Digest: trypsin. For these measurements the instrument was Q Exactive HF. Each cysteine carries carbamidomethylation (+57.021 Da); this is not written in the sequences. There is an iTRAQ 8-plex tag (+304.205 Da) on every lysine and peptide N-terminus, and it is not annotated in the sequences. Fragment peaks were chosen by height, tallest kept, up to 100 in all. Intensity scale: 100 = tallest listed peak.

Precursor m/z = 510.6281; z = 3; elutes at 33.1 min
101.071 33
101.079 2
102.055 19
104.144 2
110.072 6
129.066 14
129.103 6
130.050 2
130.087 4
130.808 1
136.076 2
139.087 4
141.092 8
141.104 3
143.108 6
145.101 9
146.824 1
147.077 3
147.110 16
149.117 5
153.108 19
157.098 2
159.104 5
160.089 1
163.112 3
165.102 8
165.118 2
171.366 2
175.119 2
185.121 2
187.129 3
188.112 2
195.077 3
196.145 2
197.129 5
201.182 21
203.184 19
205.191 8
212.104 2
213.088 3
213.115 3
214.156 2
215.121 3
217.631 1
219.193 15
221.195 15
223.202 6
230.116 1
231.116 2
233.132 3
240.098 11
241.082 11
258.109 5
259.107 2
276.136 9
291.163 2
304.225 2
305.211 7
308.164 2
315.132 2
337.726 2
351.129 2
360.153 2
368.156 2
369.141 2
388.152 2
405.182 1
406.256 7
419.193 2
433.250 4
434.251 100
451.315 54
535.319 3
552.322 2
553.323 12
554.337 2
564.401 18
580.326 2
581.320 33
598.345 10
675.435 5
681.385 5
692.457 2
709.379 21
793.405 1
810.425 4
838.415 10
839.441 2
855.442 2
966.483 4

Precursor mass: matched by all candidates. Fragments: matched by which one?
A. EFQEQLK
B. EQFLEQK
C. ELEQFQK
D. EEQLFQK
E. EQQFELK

Answer: A (EFQEQLK).

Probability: 99%
Fragment ions: 101.071 Imm-Q, 102.055 Imm-E, 305.211 tag ion, 406.256 a1, 434.251 b1, 451.315 y1, 553.323 a2, 564.401 y2, 581.320 b2, 675.435 y3-NH3, 681.385 a3, 692.457 y3, 709.379 b3, 810.425 a4, 838.415 b4, 966.483 b5